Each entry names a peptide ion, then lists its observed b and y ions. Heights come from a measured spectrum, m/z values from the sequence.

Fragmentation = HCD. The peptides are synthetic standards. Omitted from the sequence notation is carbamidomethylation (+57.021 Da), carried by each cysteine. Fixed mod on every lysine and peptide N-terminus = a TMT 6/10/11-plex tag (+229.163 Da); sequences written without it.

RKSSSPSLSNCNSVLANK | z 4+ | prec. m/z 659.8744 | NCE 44
376.276(78%) [y1]
386.271(9%) [b1]
396.908(7%) [b7+++]
434.603(6%) [b8+++]
463.614(7%) [b9+++]
490.319(71%) [y2]
501.628(12%) [b10+++]
502.816(11%) [b5++]
551.343(5%) [b6++]
554.971(4%) [b11+++]
561.356(100%) [y3]
594.859(51%) [b7++]
651.401(25%) [b8++]
674.440(69%) [y4]
694.917(28%) [b9++]
751.938(53%) [b10++]
773.508(7%) [y5]
831.953(8%) [b11++]
888.975(27%) [b12++]

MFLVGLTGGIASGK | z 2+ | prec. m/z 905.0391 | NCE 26
361.211(30%) [b1]
376.276(11%) [y1]
433.297(17%) [y2]
508.279(30%) [b2]
520.329(24%) [y3]
591.366(38%) [y4]
621.363(63%) [b3]
704.450(8%) [y5]
720.432(100%) [b4]
724.937(3%) [y13++]
761.472(17%) [y6]
777.453(27%) [b5]
818.493(51%) [y7]
890.537(57%) [b6]
919.541(61%) [y8]
991.585(34%) [b7]
1032.625(17%) [y9]
1048.606(9%) [b8]
1089.646(99%) [y10]
1105.628(9%) [b9]
1188.715(38%) [y11]
1218.712(19%) [b10]
1289.749(14%) [b11]
1301.799(17%) [y12]
1376.781(8%) [b12]
1433.802(3%) [b13]
1448.867(18%) [y13]

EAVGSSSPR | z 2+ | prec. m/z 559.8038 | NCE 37
175.119(39%) [y1]
272.172(16%) [y2]
359.213(32%) [b1]
430.250(29%) [b2]
446.236(5%) [y4]
529.318(28%) [b3]
533.268(6%) [y5]
586.340(19%) [b4]
590.289(25%) [y6]
673.372(27%) [b5]
689.358(20%) [y7]
760.395(100%) [y8]
847.436(53%) [b7]

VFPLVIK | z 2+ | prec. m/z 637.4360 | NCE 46
329.239(100%) [b1]
376.276(57%) [y1]
476.307(48%) [b2]
489.360(40%) [y2]
573.360(9%) [b3]
588.428(22%) [y3]
686.444(21%) [b4]
701.512(8%) [y4]
785.512(7%) [b5]
798.565(22%) [y5]
898.596(1%) [b6]
945.633(5%) [y6]

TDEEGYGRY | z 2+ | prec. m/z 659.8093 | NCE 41
182.081(25%) [y1]
331.218(16%) [b1]
338.182(13%) [y2]
395.204(11%) [y3]
437.190(15%) [y7++]
446.245(70%) [b2]
569.272(12%) [b8++]
575.287(48%) [b3]
615.289(45%) [y5]
704.330(46%) [b4]
744.331(28%) [y6]
761.352(100%) [b5]
873.374(64%) [y7]
924.415(20%) [b6]
981.436(16%) [b7]

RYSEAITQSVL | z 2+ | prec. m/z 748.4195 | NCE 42
132.102(10%) [y1]
231.170(17%) [y2]
386.271(24%) [b1]
418.727(100%) [b5++]
475.269(65%) [b6++]
525.793(59%) [b7++]
549.335(4%) [b2]
589.822(57%) [b8++]
633.338(15%) [b9++]
636.367(6%) [b3]
765.409(62%) [b4]
836.446(76%) [b5]
949.530(31%) [b6]
1050.578(20%) [b7]
1178.637(10%) [b8]
1265.669(3%) [b9]